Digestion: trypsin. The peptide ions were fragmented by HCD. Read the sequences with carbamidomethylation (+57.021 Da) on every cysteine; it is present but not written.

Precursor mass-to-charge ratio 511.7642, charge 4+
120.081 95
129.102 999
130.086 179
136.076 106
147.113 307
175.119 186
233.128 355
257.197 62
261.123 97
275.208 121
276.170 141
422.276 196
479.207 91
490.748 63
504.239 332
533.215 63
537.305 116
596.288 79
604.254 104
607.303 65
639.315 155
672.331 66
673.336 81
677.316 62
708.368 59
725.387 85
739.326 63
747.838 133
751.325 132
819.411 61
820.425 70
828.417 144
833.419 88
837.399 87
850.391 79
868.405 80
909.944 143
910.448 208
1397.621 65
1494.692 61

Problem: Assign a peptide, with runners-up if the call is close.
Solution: KPYSSRLEKDDSTDFKK
Confidence in the match: confident
Other possibilities: none

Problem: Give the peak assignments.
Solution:
- imm. F, 120.081
- y1-H2O, 129.102
- y1-NH3, 130.086
- imm. Y, 136.076
- y1, 147.113
- y2-H2O, 257.197
- y2, 275.208
- y3, 422.276
- y4, 537.305
- y16+++, 639.315
- y6, 725.387
- y14-H2O++, 819.411
- y14++, 828.417
- y15++, 909.944
- y15++ M+1, 910.448